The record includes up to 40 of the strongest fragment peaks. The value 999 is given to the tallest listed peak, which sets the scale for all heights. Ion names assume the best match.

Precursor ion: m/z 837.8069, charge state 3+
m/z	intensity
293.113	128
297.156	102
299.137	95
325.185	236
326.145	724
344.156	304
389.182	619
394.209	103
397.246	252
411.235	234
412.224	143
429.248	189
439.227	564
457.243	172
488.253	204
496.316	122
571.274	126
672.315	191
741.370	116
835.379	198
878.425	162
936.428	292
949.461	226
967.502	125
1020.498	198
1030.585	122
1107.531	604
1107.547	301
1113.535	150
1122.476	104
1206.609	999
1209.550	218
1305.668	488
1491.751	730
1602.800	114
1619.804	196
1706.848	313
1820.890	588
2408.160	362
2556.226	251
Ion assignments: y(8)^2+ at 439.227 | y(10) at 1107.531 | y(11) at 1206.609
Candidates:
- TLLPLLAALLQASVETSGEIALC(+57.02)K	60%
- something unlisted	40%
Measured neutral mass: 2510.399 Da

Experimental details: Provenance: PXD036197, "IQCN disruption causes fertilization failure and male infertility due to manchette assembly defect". The material is from Mus musculus. The digesting enzyme was trypsin. Recorded on Q Exactive HF. Note that fragments of known charge are reported as if singly charged.